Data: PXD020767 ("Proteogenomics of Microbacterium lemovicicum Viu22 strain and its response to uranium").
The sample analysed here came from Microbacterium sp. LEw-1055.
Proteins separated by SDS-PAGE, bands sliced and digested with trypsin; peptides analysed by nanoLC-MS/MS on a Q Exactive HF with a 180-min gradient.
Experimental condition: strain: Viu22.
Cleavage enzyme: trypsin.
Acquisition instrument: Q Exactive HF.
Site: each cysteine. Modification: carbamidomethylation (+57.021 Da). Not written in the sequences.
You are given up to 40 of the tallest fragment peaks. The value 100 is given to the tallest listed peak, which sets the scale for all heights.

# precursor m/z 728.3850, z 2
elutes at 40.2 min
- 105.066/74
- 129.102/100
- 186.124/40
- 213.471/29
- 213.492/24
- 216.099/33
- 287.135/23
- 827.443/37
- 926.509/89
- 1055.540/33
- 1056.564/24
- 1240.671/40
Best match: SQGKEVAYYVVGR
Conf.: 90%
Mods: none | Chemical formula: C65H102N18O20 | Intensity explained: 44% | Cleavages seen: 3 of 12 | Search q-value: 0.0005 | Stretches of unproven order: S1-Q2, G3-E5, A7-R13
Ion assignments:
ion	m/z
y8	926.509
y11	1240.671
internal GK	186.124
y7	827.443
b2	216.099